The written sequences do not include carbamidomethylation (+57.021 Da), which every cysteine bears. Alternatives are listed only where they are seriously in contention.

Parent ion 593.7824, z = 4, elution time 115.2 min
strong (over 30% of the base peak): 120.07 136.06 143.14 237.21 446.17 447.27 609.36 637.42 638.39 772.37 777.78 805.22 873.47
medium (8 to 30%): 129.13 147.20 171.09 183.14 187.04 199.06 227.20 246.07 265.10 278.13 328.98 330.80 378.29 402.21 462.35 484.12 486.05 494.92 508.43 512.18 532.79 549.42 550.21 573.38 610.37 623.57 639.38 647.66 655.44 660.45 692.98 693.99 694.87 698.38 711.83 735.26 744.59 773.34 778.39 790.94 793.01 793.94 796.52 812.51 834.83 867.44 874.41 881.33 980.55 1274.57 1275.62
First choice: QTVLANEQVDEHGCSWRSGAK [very strong, 99%]
Elemental formula: C98H154N32O35S | Calculated monoisotopic mass: 2371.0975 Da | Bonds covered: 6 of 20 | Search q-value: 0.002 | Protein match: Leucine--tRNA ligase, mitochondrial (LARS2, Q15031) | Protein positions: 212-232 | Taxon: Homo sapiens | Peptide ends: one end was not made by the enzyme
Assignments: 129.13 y1-H2O, 147.20 y1, 573.38 y10(2+), 609.36 b6-H2O, 711.83 b13(2+), 834.83 b15(2+), 867.44 b8-NH3, 873.47 y15(2+), 1274.57 y11, 1275.62 y11 M+1

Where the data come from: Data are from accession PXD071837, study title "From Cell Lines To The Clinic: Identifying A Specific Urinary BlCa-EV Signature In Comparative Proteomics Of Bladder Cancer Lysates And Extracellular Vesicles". The sample derives from Homo sapiens. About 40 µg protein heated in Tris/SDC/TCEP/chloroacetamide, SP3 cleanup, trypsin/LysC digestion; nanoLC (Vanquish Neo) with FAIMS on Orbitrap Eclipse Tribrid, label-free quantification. Proteins were proteolysed with trypsin. Tandem mass spectra were obtained on Orbitrap Eclipse by means of HCD fragmentation. Fragment masses are of low resolution, good to about 0.5 m/z.